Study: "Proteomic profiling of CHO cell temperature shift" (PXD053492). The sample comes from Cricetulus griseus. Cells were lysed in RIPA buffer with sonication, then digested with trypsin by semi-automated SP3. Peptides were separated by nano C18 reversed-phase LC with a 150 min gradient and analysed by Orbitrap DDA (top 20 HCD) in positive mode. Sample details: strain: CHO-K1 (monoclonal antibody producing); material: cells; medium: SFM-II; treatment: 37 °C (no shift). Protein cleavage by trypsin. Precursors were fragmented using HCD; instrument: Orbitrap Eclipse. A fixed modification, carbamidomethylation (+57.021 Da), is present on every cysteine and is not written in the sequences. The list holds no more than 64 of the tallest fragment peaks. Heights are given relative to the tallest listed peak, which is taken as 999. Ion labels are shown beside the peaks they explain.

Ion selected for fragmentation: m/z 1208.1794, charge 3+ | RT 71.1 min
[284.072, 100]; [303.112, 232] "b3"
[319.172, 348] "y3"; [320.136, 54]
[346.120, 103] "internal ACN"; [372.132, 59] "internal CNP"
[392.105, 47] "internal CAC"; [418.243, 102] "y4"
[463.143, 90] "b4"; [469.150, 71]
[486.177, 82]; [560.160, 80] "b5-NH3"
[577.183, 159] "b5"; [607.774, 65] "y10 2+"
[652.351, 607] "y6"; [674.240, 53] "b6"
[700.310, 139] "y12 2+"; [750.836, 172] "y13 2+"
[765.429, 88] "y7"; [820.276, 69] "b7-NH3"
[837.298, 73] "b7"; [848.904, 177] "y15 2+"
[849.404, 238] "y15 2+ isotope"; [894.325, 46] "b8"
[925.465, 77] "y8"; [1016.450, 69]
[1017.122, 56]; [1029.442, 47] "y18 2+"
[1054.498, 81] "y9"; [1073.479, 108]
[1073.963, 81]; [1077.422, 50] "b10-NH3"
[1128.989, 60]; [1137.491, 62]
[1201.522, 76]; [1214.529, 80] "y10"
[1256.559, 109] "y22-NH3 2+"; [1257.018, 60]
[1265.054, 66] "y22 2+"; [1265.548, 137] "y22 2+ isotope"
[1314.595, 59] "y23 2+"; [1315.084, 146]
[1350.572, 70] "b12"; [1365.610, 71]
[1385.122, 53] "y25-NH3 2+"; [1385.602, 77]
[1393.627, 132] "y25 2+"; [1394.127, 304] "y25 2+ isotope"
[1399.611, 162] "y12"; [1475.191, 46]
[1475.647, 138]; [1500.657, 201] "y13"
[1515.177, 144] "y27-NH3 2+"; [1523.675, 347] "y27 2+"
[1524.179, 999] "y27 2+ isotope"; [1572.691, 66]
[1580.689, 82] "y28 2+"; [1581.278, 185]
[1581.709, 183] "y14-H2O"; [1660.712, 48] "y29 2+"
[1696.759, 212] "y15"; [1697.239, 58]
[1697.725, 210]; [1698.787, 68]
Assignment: ACACNPYGTVQQQSSCNPVTGQCECLPHVSGR
Posterior probability: 99%
Other contenders: n/a
Calculated monoisotopic mass: 3621.5276 Da; Mass error: -3.1 ppm; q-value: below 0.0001; Measured neutral mass: 3621.516 Da